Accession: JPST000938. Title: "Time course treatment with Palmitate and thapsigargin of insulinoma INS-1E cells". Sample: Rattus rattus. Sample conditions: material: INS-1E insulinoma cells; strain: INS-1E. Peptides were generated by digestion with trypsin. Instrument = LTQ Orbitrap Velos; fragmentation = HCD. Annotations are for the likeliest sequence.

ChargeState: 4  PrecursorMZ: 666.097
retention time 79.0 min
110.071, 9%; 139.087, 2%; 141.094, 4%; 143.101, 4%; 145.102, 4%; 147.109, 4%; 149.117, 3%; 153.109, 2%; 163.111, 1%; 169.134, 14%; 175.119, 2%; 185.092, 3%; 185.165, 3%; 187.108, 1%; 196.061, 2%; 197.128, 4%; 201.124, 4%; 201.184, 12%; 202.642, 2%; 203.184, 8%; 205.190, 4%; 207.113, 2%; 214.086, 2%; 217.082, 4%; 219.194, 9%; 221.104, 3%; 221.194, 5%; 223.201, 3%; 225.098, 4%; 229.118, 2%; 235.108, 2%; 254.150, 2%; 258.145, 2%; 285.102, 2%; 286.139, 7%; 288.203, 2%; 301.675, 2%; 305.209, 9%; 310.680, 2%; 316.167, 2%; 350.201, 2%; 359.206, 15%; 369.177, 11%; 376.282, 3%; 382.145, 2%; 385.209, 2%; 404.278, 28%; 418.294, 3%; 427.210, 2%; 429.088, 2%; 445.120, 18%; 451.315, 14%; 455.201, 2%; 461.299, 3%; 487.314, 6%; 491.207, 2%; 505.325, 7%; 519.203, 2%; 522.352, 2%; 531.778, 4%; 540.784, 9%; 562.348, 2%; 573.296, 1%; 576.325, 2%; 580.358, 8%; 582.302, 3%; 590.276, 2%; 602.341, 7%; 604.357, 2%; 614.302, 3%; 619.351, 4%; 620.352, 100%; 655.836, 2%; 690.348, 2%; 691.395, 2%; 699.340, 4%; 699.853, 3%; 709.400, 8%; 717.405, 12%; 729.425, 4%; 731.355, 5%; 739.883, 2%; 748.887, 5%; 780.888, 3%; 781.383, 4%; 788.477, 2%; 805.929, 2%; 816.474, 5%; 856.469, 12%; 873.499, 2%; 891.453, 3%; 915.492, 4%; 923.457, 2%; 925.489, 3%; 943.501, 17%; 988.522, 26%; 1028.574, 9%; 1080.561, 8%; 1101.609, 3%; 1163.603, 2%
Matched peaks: y1 +K(+304.21) (451.315), y2 +E (580.358), y3 +E (709.400), y4 +F (856.469), y5 +S (943.501), y6 +H (1080.561), y6++ (540.784), y7++ +M(+15.99) (614.302), y9++ +SF (731.355), y10++ +V (780.888), y13++ +GDI (923.457), b1 +(+304.21)-V (404.278), b2 +T (505.325), b3 +D (620.352), b4 +P (717.405), b5 +V (816.474), b6 +G (873.499), b7 +D (988.522), b8 +I (1101.609), y2-H2O (562.348), y3-H2O (691.395), y5-H2O (925.489), y6-H2O++ (531.778), y7-CH4SO (1163.603), y7-CH4SO++ (582.302), y10-CH4SO++ (748.887), y13-CH4SO++ (891.453), b2-H2O (487.314), b3-H2O (602.341), a1 (376.282), a5 (788.477), int. PV-CO (169.134), int. VS (187.108), int. PV (197.128), int. DI-CO (201.124), int. SF-CO (207.113), int. TD (217.082), int. HS (225.098), int. DI (229.118), int. SF (235.108), int. PVG (254.150), int. M(+15.99)H (285.102), int. GDI (286.139), int. DPVG (369.177), int. SFM(+15.99) (382.145), int. VGDI (385.209), int. SFM(+15.99)H (519.203), imm(H) (110.071), tag ion (305.209), y10++ isotope (781.383)
Peptide call: (+304.21)-VTDPVGDIVSFM(+15.99)HSFEEK(+304.21) (99%)
Mods: an iTRAQ 8-plex tag on the N-terminus, oxidation on M12 and an iTRAQ 8-plex tag on K18 | Matched intensity: 68% | Cleavages seen: 16 of 17 | Order not shown by the fragments: S10-F11